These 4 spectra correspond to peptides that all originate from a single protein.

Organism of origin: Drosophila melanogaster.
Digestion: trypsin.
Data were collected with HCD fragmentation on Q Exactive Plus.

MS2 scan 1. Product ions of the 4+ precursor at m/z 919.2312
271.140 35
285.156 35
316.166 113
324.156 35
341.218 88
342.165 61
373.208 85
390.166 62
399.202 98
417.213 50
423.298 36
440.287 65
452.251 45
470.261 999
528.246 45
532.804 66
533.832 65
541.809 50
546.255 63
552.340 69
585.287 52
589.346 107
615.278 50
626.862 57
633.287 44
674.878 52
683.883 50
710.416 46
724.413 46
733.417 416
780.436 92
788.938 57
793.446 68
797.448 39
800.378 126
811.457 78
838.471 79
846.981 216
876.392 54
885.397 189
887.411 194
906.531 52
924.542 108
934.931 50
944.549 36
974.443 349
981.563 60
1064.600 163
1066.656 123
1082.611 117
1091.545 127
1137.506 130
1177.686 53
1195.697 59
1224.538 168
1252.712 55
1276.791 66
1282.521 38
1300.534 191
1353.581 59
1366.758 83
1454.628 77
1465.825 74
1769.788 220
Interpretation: IPLVETGTLGTLGNVQVIVPFATESYSSSQDPPEK
Match confidence: 0.90
Could also be: none
Explained peaks: 373.208: y3, 470.261: y4, 585.287: y5, 800.378: y7, 887.411: y8, 974.443: y9, 1137.506: y10, 1224.538: y11, 1353.581: y12, 1454.628: y13, 1769.788: y16, 885.397: y16++, 934.931: y17++, 423.298: b4, 552.340: b5, 710.416: b7, 811.457: b8, 924.542: b9, 981.563: b10, 1082.611: b11, 1195.697: b12, 1252.712: b13, 1366.758: b14, 1465.825: b15, 452.251: y4-H2O, 876.392: y16-H2O++, 793.446: b8-H2O, 906.531: b9-H2O, 1064.600: b11-H2O, 1177.686: b12-H2O, 271.140: internal GNV, 285.156: internal LGN, 316.166: internal PFA, 324.156: internal PPE, 341.218: internal QVI, 417.213: internal PFAT, 440.287: internal VQVI, 546.255: internal PFATE, 633.287: internal PFATES

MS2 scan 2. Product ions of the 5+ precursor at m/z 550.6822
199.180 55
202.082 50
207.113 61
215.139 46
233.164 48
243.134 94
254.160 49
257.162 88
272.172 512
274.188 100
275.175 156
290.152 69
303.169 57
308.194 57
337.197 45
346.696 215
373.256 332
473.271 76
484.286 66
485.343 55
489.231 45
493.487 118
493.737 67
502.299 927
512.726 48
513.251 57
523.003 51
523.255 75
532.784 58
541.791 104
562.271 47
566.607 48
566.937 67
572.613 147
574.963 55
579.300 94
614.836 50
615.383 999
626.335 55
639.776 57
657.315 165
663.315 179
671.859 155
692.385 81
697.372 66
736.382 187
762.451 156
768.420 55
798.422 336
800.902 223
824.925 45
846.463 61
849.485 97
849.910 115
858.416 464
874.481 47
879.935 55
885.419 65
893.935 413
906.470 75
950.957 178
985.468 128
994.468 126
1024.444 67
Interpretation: KAHNGALPRPWNEEDANSFLEVVR
Match confidence: 0.99
Could also be: none
Explained peaks: 274.188: y2, 373.256: y3, 502.299: y4, 615.383: y5, 308.194: y5++, 762.451: y6, 849.485: y7, 337.197: b3, 579.300: b6, 290.152: b6++, 692.385: b7, 346.696: b7++, 473.271: b9++, 614.836: b11++, 671.859: b12++, 736.382: b13++, 800.902: b14++, 858.416: b15++, 572.613: b15+++, 893.935: b16++, 950.957: b17++, 994.468: b18++, 663.315: b18+++, 257.162: y2-NH3, 484.286: y4-H2O, 562.271: b6-NH3, 849.910: b15-NH3++, 885.419: b16-NH3++, 985.468: b18-H2O++, 202.082: internal NS, 215.139: internal LE-CO, 243.134: internal LE, 254.160: internal PR

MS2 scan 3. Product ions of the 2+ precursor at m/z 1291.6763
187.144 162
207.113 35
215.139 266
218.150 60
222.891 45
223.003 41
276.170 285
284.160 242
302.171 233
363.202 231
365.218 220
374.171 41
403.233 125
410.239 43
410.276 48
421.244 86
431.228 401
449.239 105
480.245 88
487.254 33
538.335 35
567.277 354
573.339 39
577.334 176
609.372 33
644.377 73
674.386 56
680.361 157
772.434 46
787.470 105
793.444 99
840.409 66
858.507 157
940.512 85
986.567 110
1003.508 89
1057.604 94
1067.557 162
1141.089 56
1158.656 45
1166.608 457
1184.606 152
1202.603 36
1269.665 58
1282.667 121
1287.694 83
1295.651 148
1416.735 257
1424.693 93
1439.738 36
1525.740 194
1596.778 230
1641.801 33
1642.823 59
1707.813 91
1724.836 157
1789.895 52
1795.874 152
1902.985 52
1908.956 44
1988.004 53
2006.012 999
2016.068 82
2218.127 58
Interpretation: TISFKPLAQATEEPEFLISDFAK
Match confidence: 0.99
Could also be: none
Explained peaks: 218.150: y2, 365.218: y3, 480.245: y4, 567.277: y5, 680.361: y6, 793.444: y7, 940.512: y8, 1166.608: y10, 1295.651: y11, 1424.693: y12, 1525.740: y13, 1596.778: y14, 1724.836: y15, 1795.874: y16, 1908.956: y17, 2006.012: y18, 1003.508: y18++, 1067.557: y19++, 1141.089: y20++, 1184.606: y21++, 215.139: b2, 302.171: b3, 449.239: b4, 577.334: b5, 674.386: b6, 787.470: b7, 858.507: b8, 986.567: b9, 1057.604: b10, 1158.656: b11, 1287.694: b12, 1416.735: b13, 1642.823: b15, 1789.895: b16, 1902.985: b17, 2016.068: b18, 2218.127: b20, 1707.813: y15-NH3, 1988.004: y18-H2O, 284.160: b3-H2O, 431.228: b4-H2O, 187.144: a2, 421.244: a4, 1282.667: prec-H2O++, 276.170: internal FK, 363.202: internal SFK, 374.171: internal PEF, 410.239: internal PLAQ, 410.276: internal KPLA, 487.254: internal PEFL

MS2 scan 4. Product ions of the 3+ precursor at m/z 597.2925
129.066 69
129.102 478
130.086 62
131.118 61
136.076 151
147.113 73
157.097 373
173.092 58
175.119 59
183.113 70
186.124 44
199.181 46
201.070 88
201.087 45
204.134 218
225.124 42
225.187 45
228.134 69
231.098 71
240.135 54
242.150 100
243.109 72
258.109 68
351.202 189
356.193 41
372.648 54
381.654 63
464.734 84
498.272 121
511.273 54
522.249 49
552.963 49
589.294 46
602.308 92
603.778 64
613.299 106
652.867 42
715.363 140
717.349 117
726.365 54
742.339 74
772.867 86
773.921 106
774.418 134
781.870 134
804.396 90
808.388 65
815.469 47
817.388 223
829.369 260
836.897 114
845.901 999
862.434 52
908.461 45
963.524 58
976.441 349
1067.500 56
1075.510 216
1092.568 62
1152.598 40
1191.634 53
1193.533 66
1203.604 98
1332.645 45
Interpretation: VGAETEKVFSEDFFGK
Match confidence: 0.99
Could also be: none
Explained peaks: 147.113: y1, 204.134: y2, 351.202: y3, 498.272: y4, 613.299: y5, 742.339: y6, 829.369: y7, 976.441: y8, 1075.510: y9, 1203.604: y10, 602.308: y10++, 1332.645: y11, 717.349: y12++, 781.870: y13++, 817.388: y14++, 845.901: y15++, 157.097: b2, 228.134: b3, 715.363: b7, 589.294: b11++, 130.086: y1-NH3, 186.124: y2-H2O, 772.867: y13-H2O++, 808.388: y14-H2O++, 836.897: y15-H2O++, 129.102: a2, 129.066: internal GA, 173.092: internal AE-CO, 201.087: internal AE, 231.098: internal ET, 258.109: internal GAE

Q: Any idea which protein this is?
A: E1 ubiquitin-activating enzyme (Uba1, Q8T0L3).

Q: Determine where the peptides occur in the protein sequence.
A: TISFKPLAQATEEPEFLISDFAK (445-467), KAHNGALPRPWNEEDANSFLEVVR (486-509), VGAETEKVFSEDFFGK (687-702), IPLVETGTLGTLGNVQVIVPFATESYSSSQDPPEK (728-762).

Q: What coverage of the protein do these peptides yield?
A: In residues: 98 of 1191, or 8%.